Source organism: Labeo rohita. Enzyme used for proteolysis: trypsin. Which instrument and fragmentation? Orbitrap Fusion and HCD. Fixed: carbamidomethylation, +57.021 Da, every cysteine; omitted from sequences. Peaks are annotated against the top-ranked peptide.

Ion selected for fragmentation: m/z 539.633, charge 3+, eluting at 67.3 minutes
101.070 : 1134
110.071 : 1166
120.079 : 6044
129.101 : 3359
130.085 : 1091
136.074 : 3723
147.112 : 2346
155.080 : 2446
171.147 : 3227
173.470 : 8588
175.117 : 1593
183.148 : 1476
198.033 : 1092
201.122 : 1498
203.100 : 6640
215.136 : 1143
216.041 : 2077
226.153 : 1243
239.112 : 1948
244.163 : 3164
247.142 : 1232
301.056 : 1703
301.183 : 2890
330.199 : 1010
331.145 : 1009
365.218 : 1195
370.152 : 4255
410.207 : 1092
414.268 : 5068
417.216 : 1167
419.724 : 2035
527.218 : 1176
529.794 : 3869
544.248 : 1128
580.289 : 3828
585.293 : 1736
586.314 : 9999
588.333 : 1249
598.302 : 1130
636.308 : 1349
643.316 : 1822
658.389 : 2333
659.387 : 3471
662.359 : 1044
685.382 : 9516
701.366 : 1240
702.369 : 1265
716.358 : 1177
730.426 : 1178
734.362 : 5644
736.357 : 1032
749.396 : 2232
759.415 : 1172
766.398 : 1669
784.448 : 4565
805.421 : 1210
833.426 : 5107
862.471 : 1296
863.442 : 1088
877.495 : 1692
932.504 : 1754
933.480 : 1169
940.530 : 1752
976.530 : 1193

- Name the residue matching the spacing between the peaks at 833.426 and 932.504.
  The step is 99.078; valine (V) has residue mass 99.068 and matches it.

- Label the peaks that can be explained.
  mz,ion
147.112,y1 +K
244.163,y2 +P
301.183,y3 +G
414.268,y4 +I
586.314,y6 +GD
685.382,y7 +V
784.448,y8 +V
940.530,y10 +GV
239.112,b2 +TH
370.152,b3 +M
580.289,b5 +PL
734.362,b7 +PG
833.426,b8 +V
417.216,b8++
932.504,b9 +V
129.101,y1-H2O
130.085,y1-NH3
226.153,y2-H2O
155.080,internal PG
365.218,internal PLPG
110.071,immonium H

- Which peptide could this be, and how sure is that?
  THMPLPGVVVGDIGPK (0.99)

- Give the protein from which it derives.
  Acyl-coenzyme A oxidase (H4Q32_011987, A0ABQ8MKT5), residues 277 to 292; the same sequence is also encoded elsewhere (other genes: 1).